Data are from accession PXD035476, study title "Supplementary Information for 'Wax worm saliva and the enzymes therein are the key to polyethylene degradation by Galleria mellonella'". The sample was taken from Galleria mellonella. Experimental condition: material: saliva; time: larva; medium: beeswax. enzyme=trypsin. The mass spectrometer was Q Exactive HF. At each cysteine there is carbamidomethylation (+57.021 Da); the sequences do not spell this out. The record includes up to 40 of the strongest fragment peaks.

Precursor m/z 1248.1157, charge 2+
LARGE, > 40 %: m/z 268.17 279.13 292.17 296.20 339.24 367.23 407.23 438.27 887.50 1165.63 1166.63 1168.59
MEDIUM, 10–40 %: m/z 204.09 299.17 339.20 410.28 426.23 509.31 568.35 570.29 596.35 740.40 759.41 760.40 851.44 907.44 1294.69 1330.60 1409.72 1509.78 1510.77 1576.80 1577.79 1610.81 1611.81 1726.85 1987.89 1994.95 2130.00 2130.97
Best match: APVVAANM[Oxidation]DTTNEPSLQGLYKPY
ID confidence: secure, 99%
Competing matches: none in contention
Modifications: oxidation on M8
Molecular formula: C110H171N27O37S
Monoisotopic mass: 2494.2050 Da
Error: +4.7 ppm
Backbone bonds with an ion: 12 of 22
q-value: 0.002
Neutral mass: 2494.217 Da
Termini: one end was not made by the enzyme
Stretches of unproven order: A1-V3, N7-D9, T11-N12, P14-Q17, G18-L19, P22-Y23
Fragment annotation: {"268.17": "b_3", "279.13": "y_2", "292.17": "internal YK", "296.20": "internal PVV", "299.17": "internal LQG", "339.24": "a_4", "367.23": "b_4", "407.23": "y_3", "426.23": "internal PSLQ", "438.27": "b_5", "509.31": "b_6", "570.29": "y_4", "596.35": "internal PSLQGL", "740.40": "y_6", "851.44": "y_7-NH3", "1165.63": "y_10", "1166.63": "y_10 isotope", "1294.69": "y_11", "1330.60": "b_13", "1509.78": "y_13", "1610.81": "y_14", "1611.81": "y_14 isotope"}